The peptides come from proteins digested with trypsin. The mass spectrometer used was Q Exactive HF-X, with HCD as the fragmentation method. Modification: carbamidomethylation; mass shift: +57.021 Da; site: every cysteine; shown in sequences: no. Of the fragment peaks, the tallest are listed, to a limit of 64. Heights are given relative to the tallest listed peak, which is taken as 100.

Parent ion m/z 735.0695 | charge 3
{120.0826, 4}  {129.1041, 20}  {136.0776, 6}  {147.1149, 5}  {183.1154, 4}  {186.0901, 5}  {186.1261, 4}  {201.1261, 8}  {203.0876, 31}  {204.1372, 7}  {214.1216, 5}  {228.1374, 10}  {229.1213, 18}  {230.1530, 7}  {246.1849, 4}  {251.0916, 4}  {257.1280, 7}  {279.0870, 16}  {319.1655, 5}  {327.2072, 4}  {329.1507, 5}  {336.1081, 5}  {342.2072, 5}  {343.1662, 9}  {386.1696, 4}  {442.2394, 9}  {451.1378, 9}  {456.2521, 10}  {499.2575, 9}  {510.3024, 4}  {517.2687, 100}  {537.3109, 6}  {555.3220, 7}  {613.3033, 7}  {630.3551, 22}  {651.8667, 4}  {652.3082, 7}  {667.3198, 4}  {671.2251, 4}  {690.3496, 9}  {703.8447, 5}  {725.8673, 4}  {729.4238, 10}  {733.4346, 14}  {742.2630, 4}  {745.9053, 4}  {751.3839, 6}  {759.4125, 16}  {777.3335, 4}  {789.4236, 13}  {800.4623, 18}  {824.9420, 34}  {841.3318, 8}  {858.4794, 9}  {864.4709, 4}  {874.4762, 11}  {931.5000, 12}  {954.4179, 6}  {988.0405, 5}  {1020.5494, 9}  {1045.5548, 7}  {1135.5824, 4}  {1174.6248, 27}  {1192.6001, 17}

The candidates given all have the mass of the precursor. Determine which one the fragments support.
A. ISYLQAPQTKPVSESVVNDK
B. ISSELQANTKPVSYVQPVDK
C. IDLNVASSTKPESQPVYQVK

C
Matched b and y ions by option: 3 for A, 4 for B and 17 for C.

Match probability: 99%
Fragment matches:
y1 147.11
y2 246.18
y4 537.31
y6 733.43
y10 1174.62
y11++ 651.87
y13++ 745.91
y14++ 789.42
y15++ 824.94
y16++ 874.48
y17++ 931.50
y18++ 988.04
y19++ 1045.55
b2 229.12
b3 342.21
b4 456.25
b5 555.32
y1-H2O 129.10
a2 201.13
internal-LNV 327.21
internal-DLN 343.17
internal-DLNV 442.24
imm. Y 136.08
Probably mixed in: M[Oxidation]MGDGYAVIPTDGK, 2+, precursor 735.84. Ions: y2 204.14, b2 279.09, y3 319.17, b3 336.11, b4 451.14, y5 517.27, y6 630.36, b6 671.23, y7 729.42, b7 742.26, y8 800.46, b8 841.33, b9 954.42, y10 1020.55, y11 1135.58, y12 1192.60